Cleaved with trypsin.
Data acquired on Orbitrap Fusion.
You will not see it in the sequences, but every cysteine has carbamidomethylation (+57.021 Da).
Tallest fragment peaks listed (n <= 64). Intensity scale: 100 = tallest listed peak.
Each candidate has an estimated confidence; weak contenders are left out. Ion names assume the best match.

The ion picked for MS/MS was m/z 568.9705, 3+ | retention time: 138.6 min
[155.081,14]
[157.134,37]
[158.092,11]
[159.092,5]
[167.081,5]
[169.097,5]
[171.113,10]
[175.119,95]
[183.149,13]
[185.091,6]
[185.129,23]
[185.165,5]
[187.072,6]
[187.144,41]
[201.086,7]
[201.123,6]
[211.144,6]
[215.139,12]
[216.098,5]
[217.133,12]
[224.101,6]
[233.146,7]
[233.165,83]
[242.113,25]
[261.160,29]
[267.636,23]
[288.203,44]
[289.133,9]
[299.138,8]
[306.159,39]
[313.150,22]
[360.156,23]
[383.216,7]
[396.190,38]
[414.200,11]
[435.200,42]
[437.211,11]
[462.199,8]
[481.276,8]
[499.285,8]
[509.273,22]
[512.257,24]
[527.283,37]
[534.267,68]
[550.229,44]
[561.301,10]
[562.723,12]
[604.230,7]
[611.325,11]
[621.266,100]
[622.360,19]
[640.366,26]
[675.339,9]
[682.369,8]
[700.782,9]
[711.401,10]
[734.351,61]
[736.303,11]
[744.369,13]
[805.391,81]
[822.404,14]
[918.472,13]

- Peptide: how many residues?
  Number of residues: 16.

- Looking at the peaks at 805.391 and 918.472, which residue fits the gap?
  The difference is 113.081, which corresponds to leucine or isoleucine (L/I), residue mass 113.084.

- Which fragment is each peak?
  175.119 -> y1 +R, 306.159 -> y2 +M, 435.200 -> y3 +E, 550.229 -> y4 +D, 621.266 -> y5 +A, 734.351 -> y6 +L, 805.391 -> y7 +A, 918.472 -> y8 +L, 261.160 -> b2 +LF, 158.092 -> y1-17, 289.133 -> y2-17, 233.165 -> a2, 155.081 -> PG internal, 157.134 -> LA-28 internal, 185.129 -> LA internal, 187.072 -> AD internal, 187.144 -> TL-28 internal, 215.139 -> TL internal, 216.098 -> GSA internal, 224.101 -> PGS-18 internal, 242.113 -> PGS internal, 313.150 -> PGSA internal, 414.200 -> PGSAT internal, 527.283 -> PGSATL internal

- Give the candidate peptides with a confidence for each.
  * LFPGSATLLALADEMR (high, 99%)

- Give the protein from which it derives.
  Thymidine kinase (tdk, Q5LUY8, Ruegeria pomeroyi), residues 124 to 139.

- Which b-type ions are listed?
  b2.

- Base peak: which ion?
  The peak at m/z 621.266 is y5: the last 5 residues (ADEMR), charge 1+.

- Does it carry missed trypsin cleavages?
  No, none.